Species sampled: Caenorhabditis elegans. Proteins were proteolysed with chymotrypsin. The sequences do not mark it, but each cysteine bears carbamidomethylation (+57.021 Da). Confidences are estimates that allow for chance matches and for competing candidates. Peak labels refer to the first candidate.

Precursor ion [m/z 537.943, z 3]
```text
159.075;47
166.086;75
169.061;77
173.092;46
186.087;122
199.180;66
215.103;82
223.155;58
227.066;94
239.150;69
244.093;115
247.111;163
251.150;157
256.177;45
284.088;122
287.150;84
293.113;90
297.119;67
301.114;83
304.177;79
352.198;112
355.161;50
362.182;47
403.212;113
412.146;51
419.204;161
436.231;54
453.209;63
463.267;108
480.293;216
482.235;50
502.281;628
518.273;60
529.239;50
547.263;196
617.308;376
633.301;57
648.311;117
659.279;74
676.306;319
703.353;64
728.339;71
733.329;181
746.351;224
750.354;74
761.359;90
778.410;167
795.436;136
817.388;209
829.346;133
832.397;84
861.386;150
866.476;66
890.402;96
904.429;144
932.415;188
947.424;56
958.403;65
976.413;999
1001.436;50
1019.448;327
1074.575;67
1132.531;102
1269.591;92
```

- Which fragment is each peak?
  - y2 +PM, 247.111
- y3 +R, 403.212
- y4 +V, 502.281
- y5 +D, 617.308
- y6 +E, 746.351
- y7 +A, 817.388
- y8 +D, 932.415
- y9 +S, 1019.448
- y10 +L, 1132.531
- y11 +H, 1269.591
- b4, 480.293
- b7 +LSD, 795.436
- b8 +A, 866.476
- y6-H2O, 728.339
- y9-H2O, 1001.436
- b4-NH3, 463.267
- b7-NH3, 778.410
- b10-NH3^2, 547.263
- internal-DV, 215.103
- internal-IH-CO, 223.155
- internal-IH, 251.150
- internal-VR, 256.177
- internal-TIH, 352.198
- internal-HLSD, 453.209

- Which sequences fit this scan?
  {"KTIHLSDAEDVRPM": "99%"}

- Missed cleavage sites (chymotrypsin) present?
  It contains 1, located after L5.